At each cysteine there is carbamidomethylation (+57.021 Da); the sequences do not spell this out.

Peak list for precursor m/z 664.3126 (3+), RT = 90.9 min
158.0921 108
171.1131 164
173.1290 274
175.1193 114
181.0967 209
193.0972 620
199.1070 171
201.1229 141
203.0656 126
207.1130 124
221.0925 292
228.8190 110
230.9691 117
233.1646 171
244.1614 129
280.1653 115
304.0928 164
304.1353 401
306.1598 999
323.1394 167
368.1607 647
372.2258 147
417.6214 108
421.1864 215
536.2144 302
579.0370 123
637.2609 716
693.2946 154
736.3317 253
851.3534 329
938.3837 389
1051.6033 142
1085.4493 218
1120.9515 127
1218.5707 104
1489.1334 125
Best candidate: GYFIQPTVFSDVTDDMR
Assignment confidence: confident, 99%
Could also be: none
Elemental formula: C89H131N21O29S; Calculated monoisotopic mass: 1989.9142 Da; Precursor error: +0.9 ppm; Intensity explained: 71%; From protein: Aldehyde dehydrogenase 1A1 (ALDH1A1, P48644); Residues: 379-395; Taxon: Bos taurus; Precursor neutral mass: 1989.916 Da; Order not fixed by the main ion series: G1-Y2, I4-V8
Ion assignments: 158.0921 y1-NH3, 171.1131 PT-CO internal, 173.1290 TV-CO internal, 175.1193 y1, 181.0967 PT-H2O internal, 193.0972 a2, 199.1070 PT internal, 201.1229 TV internal, 203.0656 SD internal, 221.0925 b2, 306.1598 y2, 368.1607 b3, 421.1864 y3, 536.2144 y4, 637.2609 y5, 736.3317 y6, 851.3534 y7, 938.3837 y8, 1085.4493 y9

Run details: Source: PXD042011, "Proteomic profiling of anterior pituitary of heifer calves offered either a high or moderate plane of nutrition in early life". Sample species: Bos taurus. The study asks how an enhanced plane of nutrition in early life affects the anterior pituitary proteome of heifer calves. Calves were fed a high or moderate plane of nutrition from 3 to 21 weeks of age. Anterior pituitary tissue was then harvested for label-free proteomics. Conditions of this sample: material: anterior pituitary; time: 21 weeks of age. Digestion was done with trypsin. Fragmentation: HCD; instrument: Q Exactive HF.